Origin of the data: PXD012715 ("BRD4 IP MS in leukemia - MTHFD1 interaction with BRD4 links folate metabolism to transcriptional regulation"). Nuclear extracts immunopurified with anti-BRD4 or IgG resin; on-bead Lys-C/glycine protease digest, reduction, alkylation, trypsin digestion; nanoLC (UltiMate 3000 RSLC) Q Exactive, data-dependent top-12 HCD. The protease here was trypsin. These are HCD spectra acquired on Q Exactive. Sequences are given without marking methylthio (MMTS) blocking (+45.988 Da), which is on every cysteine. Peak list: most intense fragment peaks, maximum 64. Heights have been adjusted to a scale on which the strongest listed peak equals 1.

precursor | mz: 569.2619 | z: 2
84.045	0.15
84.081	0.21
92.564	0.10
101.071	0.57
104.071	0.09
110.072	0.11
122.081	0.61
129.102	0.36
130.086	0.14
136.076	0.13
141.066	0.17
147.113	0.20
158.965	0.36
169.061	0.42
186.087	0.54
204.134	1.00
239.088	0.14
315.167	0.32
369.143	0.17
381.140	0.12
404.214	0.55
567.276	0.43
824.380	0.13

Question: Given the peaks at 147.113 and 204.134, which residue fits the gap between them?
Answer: Observed difference: 57.021. Matching residue: glycine (G). Residue mass: 57.021.

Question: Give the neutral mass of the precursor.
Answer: A neutral mass of 1136.509 Da follows from (m/z − 1.00728) × 2.

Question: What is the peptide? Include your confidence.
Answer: ANQEQYAEGK [99%]

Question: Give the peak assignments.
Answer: 84.045 -> Imm-E-18; 84.081 -> Imm-K-17; 101.071 -> Imm-Q; 129.102 -> y1-18; 130.086 -> y1-17; 136.076 -> Imm-Y; 147.113 -> y1; 169.061 -> b2-17; 186.087 -> b2; 204.134 -> y2; 315.167 -> y3-18; 404.214 -> y4; 567.276 -> y5; 824.380 -> y7